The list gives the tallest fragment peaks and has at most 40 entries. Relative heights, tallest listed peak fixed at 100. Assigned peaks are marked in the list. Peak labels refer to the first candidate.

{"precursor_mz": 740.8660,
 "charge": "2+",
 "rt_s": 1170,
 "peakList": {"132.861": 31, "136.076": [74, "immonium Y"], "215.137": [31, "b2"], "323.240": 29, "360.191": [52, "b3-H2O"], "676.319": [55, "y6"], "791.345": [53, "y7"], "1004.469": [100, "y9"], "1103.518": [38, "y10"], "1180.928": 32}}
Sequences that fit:
1. ITYVNVDTGDVER (90%)
Calculated monoisotopic mass: 1479.7205 Da | Precursor mass error: -2.1 ppm | Intensity explained: 81% | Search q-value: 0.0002 | Neutral mass: 1479.717 Da

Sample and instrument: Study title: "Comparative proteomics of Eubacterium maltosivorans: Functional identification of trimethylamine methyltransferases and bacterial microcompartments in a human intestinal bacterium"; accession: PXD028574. Sample species: Eubacterium maltosivorans. Sample conditions: material: cells; medium: basal medium with 2.5 g/L peptone and 2.5 g/L yeast extract; time: late exponential phase. The digesting enzyme was trypsin. The mass spectrometer used was Orbitrap Exploris 480, with HCD as the fragmentation method.